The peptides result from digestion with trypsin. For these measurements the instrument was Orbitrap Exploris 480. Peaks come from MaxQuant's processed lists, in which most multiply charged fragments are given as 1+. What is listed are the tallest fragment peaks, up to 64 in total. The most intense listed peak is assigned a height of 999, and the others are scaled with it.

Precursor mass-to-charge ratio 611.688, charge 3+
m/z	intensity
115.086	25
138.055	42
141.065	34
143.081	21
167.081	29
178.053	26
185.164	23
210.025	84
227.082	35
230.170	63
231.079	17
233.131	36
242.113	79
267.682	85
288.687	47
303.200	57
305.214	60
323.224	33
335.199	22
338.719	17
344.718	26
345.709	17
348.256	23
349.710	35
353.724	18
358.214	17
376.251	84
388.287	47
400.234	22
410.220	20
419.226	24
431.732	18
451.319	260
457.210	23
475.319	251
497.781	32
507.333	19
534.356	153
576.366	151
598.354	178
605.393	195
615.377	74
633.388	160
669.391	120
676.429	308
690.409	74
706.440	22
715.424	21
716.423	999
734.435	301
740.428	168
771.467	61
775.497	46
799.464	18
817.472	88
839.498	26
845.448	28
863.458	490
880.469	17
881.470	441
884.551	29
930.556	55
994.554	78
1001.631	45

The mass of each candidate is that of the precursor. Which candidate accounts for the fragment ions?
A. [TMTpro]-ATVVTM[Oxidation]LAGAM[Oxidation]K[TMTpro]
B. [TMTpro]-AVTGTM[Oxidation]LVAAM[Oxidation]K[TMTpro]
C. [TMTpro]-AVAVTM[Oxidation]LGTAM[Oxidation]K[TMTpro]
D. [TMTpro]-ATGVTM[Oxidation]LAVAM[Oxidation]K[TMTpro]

Chosen: B ([TMTpro]-AVTGTM[Oxidation]LVAAM[Oxidation]K[TMTpro]).

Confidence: near certain, 99%
Peak identities:
y1	451.319
y2	598.354
y3	669.391
y3++	335.199
y4	740.428
y5	839.498
b1	376.251
b2	475.319
b3	576.366
b4	633.388
b5	734.435
b6	881.470
b7	994.554
y2-CH4SO	534.356
y3-CH4SO++	303.200
y4-CH4SO	676.429
y5-CH4SO	775.497
b4-H2O	615.377
b5-H2O	716.423
b6-CH4SO	817.472
b6-H2O	863.458
b7-CH4SO	930.556
a1	348.256
a4	605.393
a5	706.440
int(AA-CO)	115.086
int(AA)	143.081
cleaved tag	305.214